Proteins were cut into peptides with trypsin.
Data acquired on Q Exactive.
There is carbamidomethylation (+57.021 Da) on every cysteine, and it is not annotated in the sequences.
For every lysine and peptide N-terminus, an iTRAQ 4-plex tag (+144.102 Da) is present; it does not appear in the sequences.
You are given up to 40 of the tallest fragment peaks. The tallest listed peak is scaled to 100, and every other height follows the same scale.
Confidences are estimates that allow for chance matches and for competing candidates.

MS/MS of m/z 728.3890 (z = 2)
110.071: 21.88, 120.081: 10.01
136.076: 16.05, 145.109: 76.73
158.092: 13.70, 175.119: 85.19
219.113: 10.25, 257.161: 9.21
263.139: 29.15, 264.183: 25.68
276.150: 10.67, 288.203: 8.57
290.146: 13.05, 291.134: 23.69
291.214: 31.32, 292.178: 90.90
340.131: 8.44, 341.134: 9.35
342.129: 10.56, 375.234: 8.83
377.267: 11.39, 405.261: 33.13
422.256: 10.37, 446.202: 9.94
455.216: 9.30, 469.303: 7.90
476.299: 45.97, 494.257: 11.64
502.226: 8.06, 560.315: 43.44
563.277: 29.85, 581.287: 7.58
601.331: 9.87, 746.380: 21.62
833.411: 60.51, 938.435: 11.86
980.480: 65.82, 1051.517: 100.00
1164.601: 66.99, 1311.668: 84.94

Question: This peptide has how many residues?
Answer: It has 12 residues.

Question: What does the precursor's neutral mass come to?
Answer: Computed: 1454.763 Da. Method: (m/z − 1.00728) × 2.

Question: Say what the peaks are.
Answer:
mz,ion
120.08,immonium F
145.11,intact tag
158.09,y1-NH3
175.12,y1
219.11,internal AF
264.18,a1
288.20,y2
292.18,b1
375.23,y3
377.27,a2
405.26,b2
476.30,b3
560.32,y5
746.38,y7
833.41,y8
980.48,y9
1051.52,y10
1164.60,y11

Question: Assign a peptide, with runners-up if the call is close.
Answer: FIAFSGEGQSLR (prob. 99%)

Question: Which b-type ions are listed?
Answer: b1, b2 and b3.

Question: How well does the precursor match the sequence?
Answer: The error is -0.4 ppm relative to the theoretical m/z of 728.3893.